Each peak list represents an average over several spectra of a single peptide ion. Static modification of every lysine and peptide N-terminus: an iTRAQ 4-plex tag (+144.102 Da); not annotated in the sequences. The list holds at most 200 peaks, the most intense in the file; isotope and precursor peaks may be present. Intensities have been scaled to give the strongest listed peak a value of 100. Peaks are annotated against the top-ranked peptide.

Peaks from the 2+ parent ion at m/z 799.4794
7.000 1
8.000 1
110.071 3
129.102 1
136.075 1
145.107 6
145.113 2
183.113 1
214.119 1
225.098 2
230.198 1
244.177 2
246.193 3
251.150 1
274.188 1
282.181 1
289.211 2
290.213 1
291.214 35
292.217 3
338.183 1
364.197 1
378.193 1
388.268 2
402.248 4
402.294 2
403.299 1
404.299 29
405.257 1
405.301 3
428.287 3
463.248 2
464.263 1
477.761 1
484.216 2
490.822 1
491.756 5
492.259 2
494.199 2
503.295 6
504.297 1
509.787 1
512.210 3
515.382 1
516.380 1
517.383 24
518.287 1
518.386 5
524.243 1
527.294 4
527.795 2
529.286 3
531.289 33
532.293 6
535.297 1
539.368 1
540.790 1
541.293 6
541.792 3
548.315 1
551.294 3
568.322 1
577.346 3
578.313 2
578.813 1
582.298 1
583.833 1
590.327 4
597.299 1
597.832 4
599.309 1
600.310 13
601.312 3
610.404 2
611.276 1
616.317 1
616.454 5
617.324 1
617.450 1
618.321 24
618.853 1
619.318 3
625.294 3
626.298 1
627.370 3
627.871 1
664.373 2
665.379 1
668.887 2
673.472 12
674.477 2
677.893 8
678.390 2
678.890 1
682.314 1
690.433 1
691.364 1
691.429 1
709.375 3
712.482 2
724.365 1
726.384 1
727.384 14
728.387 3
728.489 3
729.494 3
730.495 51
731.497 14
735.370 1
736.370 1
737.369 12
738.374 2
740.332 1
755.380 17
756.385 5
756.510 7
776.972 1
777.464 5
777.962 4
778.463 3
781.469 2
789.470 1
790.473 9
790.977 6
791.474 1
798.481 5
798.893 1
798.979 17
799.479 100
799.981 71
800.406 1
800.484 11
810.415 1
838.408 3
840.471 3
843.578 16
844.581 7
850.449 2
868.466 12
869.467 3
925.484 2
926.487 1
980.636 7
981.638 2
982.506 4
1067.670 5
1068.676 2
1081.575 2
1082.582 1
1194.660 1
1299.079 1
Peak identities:
m/z 291.214: y1 +K
m/z 404.299: y2 +L
m/z 517.383: y3 +L
m/z 616.454: y4 +V
m/z 673.472: y5 +G
m/z 730.495: y6 +G
m/z 843.578: y7 +I
m/z 980.636: y8 +H
m/z 490.822: y8 2+
m/z 1067.670: y9 +S
m/z 627.370: y11 2+ +GE
m/z 677.893: y12 2+ +T
m/z 244.177: b1 +V
m/z 402.248: b3 +TG
m/z 531.289: b4 +E
m/z 618.321: b5 +S
m/z 755.380: b6 +H
m/z 378.193: b6 2+
m/z 868.466: b7 +I
m/z 925.484: b8 +G
m/z 463.248: b8 2+
m/z 982.506: b9 +G
m/z 491.756: b9 2+
m/z 1081.575: b10 +V
m/z 541.293: b10 2+
m/z 1194.660: b11 +L
m/z 597.832: b11 2+
m/z 274.188: y1-NH3
m/z 618.853: y11-NH3 2+
m/z 668.887: y12-H2O 2+
m/z 600.310: b5-H2O
m/z 737.369: b6-H2O
m/z 850.449: b7-H2O
m/z 503.295: a4
m/z 590.327: a5
m/z 727.384: a6
m/z 840.471: a7
m/z 790.473: precursor-H2O 2+
m/z 799.479: precursor 2+
m/z 214.119: internal GGV
m/z 225.098: internal SH
m/z 251.150: internal HI
m/z 338.183: internal SHI
m/z 110.071: immonium H
m/z 145.107: cleaved tag
m/z 292.217: y1 iso1
m/z 405.301: y2 iso1
m/z 492.259: b9 2+ iso1
m/z 504.297: a4 iso1
m/z 518.386: y3 iso1
m/z 532.293: b4 iso1
m/z 541.792: b10 2+ iso1
m/z 601.312: b5-H2O iso1
m/z 617.450: y4 iso1
m/z 619.318: b5 iso1
m/z 627.871: y11 2+ iso1
m/z 674.477: y5 iso1
m/z 678.390: y12 2+ iso1
m/z 678.890: y12 2+ iso2
m/z 728.387: a6 iso1
m/z 731.497: y6 iso1
m/z 738.374: b6-H2O iso1
m/z 756.385: b6 iso1
m/z 790.977: precursor-H2O 2+ iso1
m/z 791.474: precursor-H2O 2+ iso2
m/z 799.981: precursor 2+ iso1
m/z 800.484: precursor 2+ iso2
m/z 844.581: y7 iso1
m/z 869.467: b7 iso1
m/z 926.487: b8 iso1
m/z 981.638: y8 iso1
m/z 1068.676: y9 iso1
m/z 1082.582: b10 iso1
First choice: VTGESHIGGVLLK
How sure: 99%
Mods: only the fixed ones | Chemical formula: C66[13C]6H124N18[15N]2O20 | Calculated mass: 1596.9443 Da | Bonds covered: 12 of 12 | Stretches of unproven order: none

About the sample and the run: The sample analysed here came from Plasmodium falciparum. Fragmentation | HCD.